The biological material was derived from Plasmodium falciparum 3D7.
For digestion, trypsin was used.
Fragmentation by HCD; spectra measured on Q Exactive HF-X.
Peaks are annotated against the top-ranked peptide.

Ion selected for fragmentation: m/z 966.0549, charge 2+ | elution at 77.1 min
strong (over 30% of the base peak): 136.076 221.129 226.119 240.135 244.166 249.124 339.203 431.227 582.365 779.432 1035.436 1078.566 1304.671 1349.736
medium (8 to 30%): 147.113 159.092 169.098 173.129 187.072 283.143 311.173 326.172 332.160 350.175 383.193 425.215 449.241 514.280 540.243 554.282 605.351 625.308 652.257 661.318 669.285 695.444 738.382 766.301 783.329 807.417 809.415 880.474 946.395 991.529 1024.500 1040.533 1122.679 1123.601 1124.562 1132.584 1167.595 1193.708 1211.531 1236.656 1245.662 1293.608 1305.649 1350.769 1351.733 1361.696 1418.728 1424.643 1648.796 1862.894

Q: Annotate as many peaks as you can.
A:
ion	m/z
imm(Y)	136.076
y1+	147.113
y2+	244.166
internal-LPQ	339.203
y5+	582.365
b5+	625.308
y6+	695.444
b6+	738.382
b14-NH3++	779.432
b7+	809.415
b9+	1024.500
y10+	1122.679
y11+	1193.708
b11+	1236.656
b12+	1349.736

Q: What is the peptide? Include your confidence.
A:
1. KYDAFLASQVILPQIPK (confidence 99%)

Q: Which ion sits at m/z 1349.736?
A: m/z 1349.736 is assigned as b12+, that is, the first 12 residues (KYDAFLASQVIL), charge 1+.

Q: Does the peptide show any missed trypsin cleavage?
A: n = 1; after K1.

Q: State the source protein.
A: 60S ribosomal protein L1, putative (PF3D7_1441200, Q8IL58), residues 105 to 121.

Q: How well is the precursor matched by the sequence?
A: The theoretical value, m/z 966.0537, yields a relative error of +1.3 ppm.